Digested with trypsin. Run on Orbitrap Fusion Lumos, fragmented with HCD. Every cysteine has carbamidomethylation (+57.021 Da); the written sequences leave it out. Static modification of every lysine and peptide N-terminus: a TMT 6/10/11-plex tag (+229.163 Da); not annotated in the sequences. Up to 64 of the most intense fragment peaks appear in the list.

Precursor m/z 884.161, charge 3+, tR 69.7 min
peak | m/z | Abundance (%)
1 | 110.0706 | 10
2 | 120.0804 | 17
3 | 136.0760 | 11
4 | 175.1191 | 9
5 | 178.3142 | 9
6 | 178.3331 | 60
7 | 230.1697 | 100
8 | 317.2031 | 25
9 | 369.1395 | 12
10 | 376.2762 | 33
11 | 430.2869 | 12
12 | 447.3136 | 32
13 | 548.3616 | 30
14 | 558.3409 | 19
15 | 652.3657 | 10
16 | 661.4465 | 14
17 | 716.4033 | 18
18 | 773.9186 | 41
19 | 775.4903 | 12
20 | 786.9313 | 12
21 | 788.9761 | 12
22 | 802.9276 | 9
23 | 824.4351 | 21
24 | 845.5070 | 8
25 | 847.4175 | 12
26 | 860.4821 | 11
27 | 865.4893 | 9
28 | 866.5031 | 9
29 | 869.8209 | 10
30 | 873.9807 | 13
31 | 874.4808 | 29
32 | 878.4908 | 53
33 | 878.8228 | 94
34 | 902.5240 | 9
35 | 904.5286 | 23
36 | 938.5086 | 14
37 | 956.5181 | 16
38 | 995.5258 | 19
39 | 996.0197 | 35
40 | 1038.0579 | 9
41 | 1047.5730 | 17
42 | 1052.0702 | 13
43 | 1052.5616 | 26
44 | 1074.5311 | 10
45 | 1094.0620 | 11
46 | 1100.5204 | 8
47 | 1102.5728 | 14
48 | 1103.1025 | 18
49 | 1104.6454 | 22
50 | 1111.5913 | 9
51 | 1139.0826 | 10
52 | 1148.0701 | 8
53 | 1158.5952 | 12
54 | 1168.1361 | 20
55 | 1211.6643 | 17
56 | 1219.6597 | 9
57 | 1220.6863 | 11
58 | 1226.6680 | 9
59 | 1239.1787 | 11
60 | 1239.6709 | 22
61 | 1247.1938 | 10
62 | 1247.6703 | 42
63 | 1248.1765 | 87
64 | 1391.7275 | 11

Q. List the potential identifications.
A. SLQCENLKDTVENLTAK
Conf.: confident
Other possibilities: -

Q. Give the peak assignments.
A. 376.2762 [y1+], 447.3136 [y2+], 548.3616 [y3+], 661.4465 [y4+], 775.4903 [y5+], 904.5286 [y6+], 1104.6454 [y8+], 1219.6597 [y9+], 788.9761 [y10++], 845.5070 [y11++], 902.5240 [y12++], 317.2031 [b1+], 430.2869 [b2+], 558.3409 [b3+], 847.4175 [b5+], 1074.5311 [b7+], 716.4033 [b8++], 773.9186 [b9++], 824.4351 [b10++], 873.9807 [b11++], 938.5086 [b12++], 995.5258 [b13++], 1052.0702 [b14++], 1102.5728 [b15++], 1038.0579 [y14-H2O++], 1094.0620 [b15-NH3++], 878.4908 [p-NH3+++], 230.1697 [intact tag], 878.8228 [p-NH3+++ 13C], 996.0197 [b13++ 13C]

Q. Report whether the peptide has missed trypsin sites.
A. The count is 1, after K8.

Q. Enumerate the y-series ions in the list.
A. y1, y2, y3, y4, y5, y6, y8, y9, y10, y11 and y12.

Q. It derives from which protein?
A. Sperm-associated antigen 5 (SPAG5, Q96R06), residues 835 to 851.

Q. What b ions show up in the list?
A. b1, b2, b3, b5, b7, b8, b9, b10, b11, b12, b13, b14 and b15.